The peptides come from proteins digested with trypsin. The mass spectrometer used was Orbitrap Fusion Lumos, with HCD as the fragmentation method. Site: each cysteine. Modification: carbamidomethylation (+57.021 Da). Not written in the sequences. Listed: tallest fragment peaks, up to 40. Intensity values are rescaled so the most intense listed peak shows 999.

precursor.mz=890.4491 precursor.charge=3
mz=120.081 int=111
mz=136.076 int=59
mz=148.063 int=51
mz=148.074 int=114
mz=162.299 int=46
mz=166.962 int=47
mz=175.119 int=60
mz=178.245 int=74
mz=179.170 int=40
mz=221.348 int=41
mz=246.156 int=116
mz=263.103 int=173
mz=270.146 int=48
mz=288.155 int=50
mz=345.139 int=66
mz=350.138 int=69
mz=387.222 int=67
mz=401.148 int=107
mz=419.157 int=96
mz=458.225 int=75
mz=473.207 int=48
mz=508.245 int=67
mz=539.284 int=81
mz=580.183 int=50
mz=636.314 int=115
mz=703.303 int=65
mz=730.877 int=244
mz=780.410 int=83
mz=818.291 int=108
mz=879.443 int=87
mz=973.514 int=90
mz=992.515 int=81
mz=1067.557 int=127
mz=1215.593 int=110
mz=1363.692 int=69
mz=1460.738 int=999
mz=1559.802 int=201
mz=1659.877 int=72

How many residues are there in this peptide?
Peptide length = 24 residues.

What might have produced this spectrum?
1. FDSSVSTSSIVVPEELLKDQFDAR (0.99)

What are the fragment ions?
1460.738,y12
730.877,y12 2+
1559.802,y13
263.103,b2
1067.557,y19 2+
246.156,y2
636.314,y5
120.081,imm F
419.157,b4-H2O
973.514,y17 2+
879.443,y7
780.410,y13 2+
992.515,y8
1363.692,y11
350.138,b3
387.222,internal SSIV
508.245,y4
175.119,y1
288.155,internal VST
270.146,internal VST-H2O

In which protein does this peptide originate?
BIG2 domain-containing protein (npp-12, P91495), residues 1569 to 1592.